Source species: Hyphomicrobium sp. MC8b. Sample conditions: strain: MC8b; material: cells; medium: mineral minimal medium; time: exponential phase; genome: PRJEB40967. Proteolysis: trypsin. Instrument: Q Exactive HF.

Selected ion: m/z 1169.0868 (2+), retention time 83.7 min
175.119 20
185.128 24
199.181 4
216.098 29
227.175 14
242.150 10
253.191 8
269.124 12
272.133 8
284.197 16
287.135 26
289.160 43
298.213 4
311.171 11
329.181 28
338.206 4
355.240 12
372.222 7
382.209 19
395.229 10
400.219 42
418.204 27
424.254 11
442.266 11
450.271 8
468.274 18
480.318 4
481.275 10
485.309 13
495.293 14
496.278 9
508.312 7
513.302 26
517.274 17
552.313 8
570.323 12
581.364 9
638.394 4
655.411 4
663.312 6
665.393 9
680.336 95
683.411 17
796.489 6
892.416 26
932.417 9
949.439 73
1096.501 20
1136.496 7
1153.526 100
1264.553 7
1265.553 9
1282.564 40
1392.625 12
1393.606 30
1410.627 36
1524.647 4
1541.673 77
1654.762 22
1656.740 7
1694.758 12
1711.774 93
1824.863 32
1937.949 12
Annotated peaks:
* 175.119 = y1 +R
* 289.160 = y2 +N
* 418.204 = y3 +E
* 517.274 = y4 +V
* 680.336 = y5 +Y
* 892.416 = y7 +PD
* 949.439 = y8 +G
* 1096.501 = y9 +F
* 1153.526 = y10 +G
* 1282.564 = y11 +E
* 1410.627 = y12 +Q
* 1541.673 = y13 +M
* 1654.762 = y14 +L
* 1711.774 = y15 +G
* 1824.863 = y16 +L
* 1937.949 = y17 +L
* 185.128 = b2 +IA
* 400.219 = b4 +SQ
* 513.302 = b5 +L
* 683.411 = b7 +LG
* 796.489 = b8 +L
* 272.133 = y2-17
* 663.312 = y5-17
* 932.417 = y8-17
* 1136.496 = y10-17
* 1264.553 = y11-18
* 1265.553 = y11-17
* 1392.625 = y12-18
* 1393.606 = y12-17
* 1524.647 = y13-17
* 1694.758 = y15-17
* 382.209 = b4-18
* 495.293 = b5-18
* 496.278 = b5-17
* 665.393 = b7-18
* 372.222 = a4
* 485.309 = a5
* 655.411 = a7
* 199.181 = int(LL-28)
* 216.098 = int(SQ)
* 227.175 = int(LL)
* 242.150 = int(QL)
* 269.124 = int(ASQ-18)
* 284.197 = int(LLG)
* 287.135 = int(ASQ)
* 311.171 = int(SQL-18)
* 329.181 = int(SQL)
* 442.266 = int(SQLL)
Putative peptide: IASQLLGLMQEGFGPDYVENR
Confidence: 0.99
Chemical formula: C103H161N27O33S | Mass error: +5.1 ppm | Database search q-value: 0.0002 | Observed mass: 2336.159 Da | Order taken from the database: I1-A2, S3-Q4, P15-D16